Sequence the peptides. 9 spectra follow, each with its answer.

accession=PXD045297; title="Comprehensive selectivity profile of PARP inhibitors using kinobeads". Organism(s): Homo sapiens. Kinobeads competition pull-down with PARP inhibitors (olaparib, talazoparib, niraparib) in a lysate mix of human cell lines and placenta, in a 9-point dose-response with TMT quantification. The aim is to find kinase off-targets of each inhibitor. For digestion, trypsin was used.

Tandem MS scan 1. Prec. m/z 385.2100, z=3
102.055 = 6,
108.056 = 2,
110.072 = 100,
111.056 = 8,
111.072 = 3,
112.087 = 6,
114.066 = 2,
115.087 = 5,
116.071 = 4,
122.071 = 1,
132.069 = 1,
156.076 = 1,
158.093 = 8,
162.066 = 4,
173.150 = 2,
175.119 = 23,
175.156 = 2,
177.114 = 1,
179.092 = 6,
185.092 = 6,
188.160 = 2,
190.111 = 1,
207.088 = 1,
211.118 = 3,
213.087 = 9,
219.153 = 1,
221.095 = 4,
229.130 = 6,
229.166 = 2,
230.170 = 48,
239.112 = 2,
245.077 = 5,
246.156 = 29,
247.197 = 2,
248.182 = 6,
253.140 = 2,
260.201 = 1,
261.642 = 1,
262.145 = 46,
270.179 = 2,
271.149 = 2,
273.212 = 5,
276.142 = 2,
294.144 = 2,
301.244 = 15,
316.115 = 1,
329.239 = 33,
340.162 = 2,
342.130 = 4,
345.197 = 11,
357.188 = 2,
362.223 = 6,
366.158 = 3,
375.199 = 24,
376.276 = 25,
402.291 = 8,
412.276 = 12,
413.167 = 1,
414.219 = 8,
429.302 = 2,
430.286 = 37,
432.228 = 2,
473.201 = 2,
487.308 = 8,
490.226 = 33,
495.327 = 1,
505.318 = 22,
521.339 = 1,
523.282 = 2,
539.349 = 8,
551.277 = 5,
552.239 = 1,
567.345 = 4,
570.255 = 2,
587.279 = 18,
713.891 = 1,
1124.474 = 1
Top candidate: (tmt)-VTHPDEAR
Confidence in the match: 0.99
Marked peaks: 102.055 (Imm-E) | 110.072 (Imm-H) | 112.087 (Imm-R-17) | 158.093 (y_1-17) | 175.119 (y_1) | 185.092 (internal-PD-28) | 211.118 (internal-TH-28) | 213.087 (internal-PD) | 229.130 (y_2-17) | 230.170 (whole tag) | 239.112 (internal-TH) | 245.077 (internal-DE) | 246.156 (y_2) | 294.144 (y_5^2) | 301.244 (a_1) | 316.115 (internal-DEA) | 329.239 (b_1) | 342.130 (internal-PDE) | 357.188 (y_3-18) | 375.199 (y_3) | 402.291 (a_2) | 412.276 (b_2-18) | 413.167 (internal-PDEA) | 430.286 (b_2) | 473.201 (y_4-17) | 490.226 (y_4) | 539.349 (a_3) | 567.345 (b_3) | 570.255 (y_5-17) | 587.279 (y_5)

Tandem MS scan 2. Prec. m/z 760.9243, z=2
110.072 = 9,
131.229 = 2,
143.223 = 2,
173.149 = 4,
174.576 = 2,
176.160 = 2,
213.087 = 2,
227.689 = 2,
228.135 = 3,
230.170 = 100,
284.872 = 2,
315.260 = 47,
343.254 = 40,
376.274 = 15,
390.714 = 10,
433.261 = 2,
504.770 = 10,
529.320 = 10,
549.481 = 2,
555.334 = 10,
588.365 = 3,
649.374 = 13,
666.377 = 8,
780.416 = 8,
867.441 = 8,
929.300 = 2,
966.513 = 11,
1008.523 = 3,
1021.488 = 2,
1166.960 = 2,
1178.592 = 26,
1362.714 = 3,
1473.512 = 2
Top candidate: (tmt)-IPDVSMGSEK(tmt)
Confidence in the match: 0.99
Marked peaks: 213.087 (internal-PD) | 230.170 (whole tag) | 315.260 (a_1) | 343.254 (b_1) | 376.274 (y_1) | 390.714 (y_5^2) | 555.334 (b_3) | 649.374 (y_4) | 780.416 (y_5) | 867.441 (y_6) | 966.513 (y_7) | 1178.592 (y_9)

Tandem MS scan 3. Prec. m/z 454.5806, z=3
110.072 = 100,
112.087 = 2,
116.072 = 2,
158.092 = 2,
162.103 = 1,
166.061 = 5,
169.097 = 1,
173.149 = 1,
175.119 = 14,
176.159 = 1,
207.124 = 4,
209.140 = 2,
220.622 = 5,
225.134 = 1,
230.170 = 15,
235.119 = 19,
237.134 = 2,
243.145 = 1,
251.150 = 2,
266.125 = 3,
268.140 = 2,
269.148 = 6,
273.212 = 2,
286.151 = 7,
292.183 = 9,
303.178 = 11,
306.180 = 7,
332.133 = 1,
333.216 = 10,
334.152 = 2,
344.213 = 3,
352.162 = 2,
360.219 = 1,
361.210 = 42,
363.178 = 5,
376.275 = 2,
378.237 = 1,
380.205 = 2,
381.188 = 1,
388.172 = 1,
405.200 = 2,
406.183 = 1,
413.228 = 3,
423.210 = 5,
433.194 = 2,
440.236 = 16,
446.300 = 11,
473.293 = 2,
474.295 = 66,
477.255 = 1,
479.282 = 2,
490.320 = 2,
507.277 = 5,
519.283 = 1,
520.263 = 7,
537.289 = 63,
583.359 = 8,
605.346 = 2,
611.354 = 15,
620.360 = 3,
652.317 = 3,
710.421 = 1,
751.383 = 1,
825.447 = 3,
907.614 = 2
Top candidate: (tmt)-MLHVDPHQR
Confidence in the match: 0.99
Marked peaks: 110.072 (Imm-H) | 112.087 (Imm-R-17) | 158.092 (y_1-17) | 175.119 (y_1) | 207.124 (internal-PH-28) | 209.140 (internal-HV-28) | 220.622 (y_3^2) | 230.170 (whole tag) | 235.119 (internal-PH) | 237.134 (internal-HV) | 251.150 (internal-LH) | 266.125 (internal-HQ) | 269.148 (y_4^2) | 286.151 (y_2-17) | 303.178 (y_2) | 306.180 (b_3^2) | 333.216 (a_1) | 352.162 (internal-HVD) | 361.210 (b_1) | 363.178 (internal-PHQ) | 413.228 (b_5^2) | 423.210 (y_3-17) | 440.236 (y_3) | 446.300 (a_2) | 474.295 (b_2) | 520.263 (y_4-17) | 537.289 (y_4) | 583.359 (a_3) | 611.354 (b_3) | 652.317 (y_5) | 710.421 (b_4) | 751.383 (y_6) | 825.447 (b_5)

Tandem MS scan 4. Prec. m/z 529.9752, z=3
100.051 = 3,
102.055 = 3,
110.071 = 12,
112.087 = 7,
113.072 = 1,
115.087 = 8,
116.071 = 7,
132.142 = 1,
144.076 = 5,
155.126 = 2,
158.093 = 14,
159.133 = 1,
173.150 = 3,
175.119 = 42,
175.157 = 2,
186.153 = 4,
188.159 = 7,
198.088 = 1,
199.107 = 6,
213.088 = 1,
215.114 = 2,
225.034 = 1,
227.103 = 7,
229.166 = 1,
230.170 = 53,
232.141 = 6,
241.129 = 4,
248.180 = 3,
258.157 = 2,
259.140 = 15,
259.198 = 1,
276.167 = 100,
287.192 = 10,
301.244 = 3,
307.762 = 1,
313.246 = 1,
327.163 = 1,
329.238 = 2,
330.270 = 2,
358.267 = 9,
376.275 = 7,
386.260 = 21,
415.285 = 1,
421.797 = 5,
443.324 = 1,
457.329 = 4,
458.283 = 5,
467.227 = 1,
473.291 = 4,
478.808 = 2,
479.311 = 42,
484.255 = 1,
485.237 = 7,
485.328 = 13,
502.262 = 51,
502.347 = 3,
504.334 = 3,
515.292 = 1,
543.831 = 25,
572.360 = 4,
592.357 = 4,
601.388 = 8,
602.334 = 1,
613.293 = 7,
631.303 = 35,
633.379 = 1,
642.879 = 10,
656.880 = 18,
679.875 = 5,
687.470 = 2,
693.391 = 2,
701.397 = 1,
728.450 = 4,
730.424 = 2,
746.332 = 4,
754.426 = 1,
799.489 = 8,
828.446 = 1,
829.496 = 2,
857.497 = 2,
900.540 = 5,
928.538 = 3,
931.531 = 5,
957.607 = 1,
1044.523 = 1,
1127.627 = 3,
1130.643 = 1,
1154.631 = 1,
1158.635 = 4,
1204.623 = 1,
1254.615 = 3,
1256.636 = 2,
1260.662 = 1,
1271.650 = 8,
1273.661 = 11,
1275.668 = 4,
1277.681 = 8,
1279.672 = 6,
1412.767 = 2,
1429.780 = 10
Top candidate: (tmt)-GVVK(tmt)DEPETR
Confidence in the match: 0.99
Marked peaks: 102.055 (Imm-E) | 112.087 (Imm-R-17) | 158.093 (y_1-17) | 175.119 (y_1) | 199.107 (internal-EP-28) | 227.103 (internal-EP) | 230.170 (whole tag) | 258.157 (y_2-18) | 259.140 (y_2-17) | 259.198 (a_1) | 276.167 (y_2) | 287.192 (b_1) | 358.267 (a_2) | 386.260 (b_2) | 421.797 (b_4^2) | 457.329 (a_3) | 473.291 (internal-K(tmt)D) | 479.311 (b_5^2) | 484.255 (y_4-18) | 485.237 (y_4-17) | 485.328 (b_3) | 502.262 (y_4) | 543.831 (b_6^2) | 572.360 (internal-VK(tmt)D) | 592.357 (b_7^2) | 602.334 (internal-K(tmt)DE) | 613.293 (y_5-18) | 631.303 (y_5) | 656.880 (b_8^2) | 746.332 (y_6) | 957.607 (b_5)

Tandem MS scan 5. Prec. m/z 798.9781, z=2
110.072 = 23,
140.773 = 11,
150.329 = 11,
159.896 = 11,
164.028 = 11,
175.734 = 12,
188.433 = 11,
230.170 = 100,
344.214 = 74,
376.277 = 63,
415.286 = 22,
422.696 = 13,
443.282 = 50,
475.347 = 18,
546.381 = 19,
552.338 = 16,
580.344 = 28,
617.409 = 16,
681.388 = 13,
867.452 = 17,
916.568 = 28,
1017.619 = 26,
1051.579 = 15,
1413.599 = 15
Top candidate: (tmt)-NVHTGELAAVK(tmt)
Confidence in the match: 0.99
Marked peaks: 110.072 (Imm-H) | 230.170 (whole tag) | 344.214 (b_1) | 376.277 (y_1) | 415.286 (a_2) | 443.282 (b_2) | 475.347 (y_2) | 546.381 (y_3) | 552.338 (a_3) | 580.344 (b_3) | 681.388 (b_4) | 867.452 (b_6) | 916.568 (y_7) | 1017.619 (y_8) | 1051.579 (b_8)

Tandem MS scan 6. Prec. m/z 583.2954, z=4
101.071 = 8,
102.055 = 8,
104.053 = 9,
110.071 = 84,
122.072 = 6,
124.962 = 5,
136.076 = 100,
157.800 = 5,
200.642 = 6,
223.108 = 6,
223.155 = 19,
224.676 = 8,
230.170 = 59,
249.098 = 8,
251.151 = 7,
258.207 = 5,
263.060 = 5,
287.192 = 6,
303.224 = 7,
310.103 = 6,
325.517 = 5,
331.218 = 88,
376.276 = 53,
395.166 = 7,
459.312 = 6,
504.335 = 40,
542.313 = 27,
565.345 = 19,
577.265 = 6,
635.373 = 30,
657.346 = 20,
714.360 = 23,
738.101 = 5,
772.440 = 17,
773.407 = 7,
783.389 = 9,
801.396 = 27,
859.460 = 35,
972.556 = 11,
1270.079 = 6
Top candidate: (tmt)-TPNDGSYEQHISHMQK(tmt)
Confidence in the match: 0.99
Marked peaks: 101.071 (Imm-Q) | 102.055 (Imm-E) | 104.053 (Imm-M) | 110.071 (Imm-H) | 136.076 (Imm-Y) | 223.155 (internal-HI-28) | 230.170 (whole tag) | 251.151 (internal-HI) | 303.224 (a_1) | 331.218 (b_1) | 376.276 (y_1) | 395.166 (internal-EQH) | 504.335 (y_2) | 542.313 (b_3) | 635.373 (y_3) | 657.346 (b_4) | 714.360 (b_5) | 772.440 (y_4) | 783.389 (b_6-18) | 801.396 (b_6) | 859.460 (y_5) | 972.556 (y_6)

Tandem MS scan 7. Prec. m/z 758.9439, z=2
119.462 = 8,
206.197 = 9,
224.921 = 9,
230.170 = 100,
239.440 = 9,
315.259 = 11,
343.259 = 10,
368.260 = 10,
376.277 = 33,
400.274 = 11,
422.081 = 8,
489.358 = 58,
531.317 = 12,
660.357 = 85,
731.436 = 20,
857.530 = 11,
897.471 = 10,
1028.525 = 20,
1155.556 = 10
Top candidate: (tmt)-LGMEVPGDIK(tmt)
Confidence in the match: 0.99
Marked peaks: 230.170 (whole tag) | 315.259 (a_1) | 343.259 (b_1) | 376.277 (y_1) | 400.274 (b_2) | 489.358 (y_2) | 531.317 (b_3) | 660.357 (b_4) | 857.530 (y_6) | 1028.525 (b_8)

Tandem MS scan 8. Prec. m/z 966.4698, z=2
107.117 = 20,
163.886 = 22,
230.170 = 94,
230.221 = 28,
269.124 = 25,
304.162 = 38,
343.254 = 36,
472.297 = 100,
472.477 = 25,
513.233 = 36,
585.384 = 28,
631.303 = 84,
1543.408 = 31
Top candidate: (tmt)-IELQAC(cam)NQDTPEER
Confidence in the match: 0.90
Marked peaks: 230.170 (whole tag) | 304.162 (y_2) | 343.254 (b_1) | 472.297 (b_2) | 513.233 (y_4-17) | 585.384 (b_3) | 631.303 (y_5)

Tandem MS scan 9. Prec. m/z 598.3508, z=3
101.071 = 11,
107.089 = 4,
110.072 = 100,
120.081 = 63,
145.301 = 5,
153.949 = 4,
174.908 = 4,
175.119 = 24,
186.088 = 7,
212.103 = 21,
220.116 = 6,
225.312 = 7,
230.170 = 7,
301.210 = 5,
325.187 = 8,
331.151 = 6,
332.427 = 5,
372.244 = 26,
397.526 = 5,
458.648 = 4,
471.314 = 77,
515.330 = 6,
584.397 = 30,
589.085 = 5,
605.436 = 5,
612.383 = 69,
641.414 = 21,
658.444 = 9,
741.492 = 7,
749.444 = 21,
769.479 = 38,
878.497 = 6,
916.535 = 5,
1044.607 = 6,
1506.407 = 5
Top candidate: (tmt)-AAVLGQFQHPNILR
Confidence in the match: 0.99
Marked peaks: 101.071 (Imm-Q) | 110.072 (Imm-H) | 120.081 (Imm-F) | 175.119 (y_1) | 186.088 (internal-GQ) | 212.103 (internal-PN) | 230.170 (whole tag) | 301.210 (b_1) | 325.187 (internal-PNI) | 372.244 (b_2) | 471.314 (b_3) | 515.330 (y_4) | 584.397 (b_4) | 612.383 (y_5) | 641.414 (b_5) | 749.444 (y_6) | 769.479 (b_6) | 916.535 (b_7) | 1044.607 (b_8)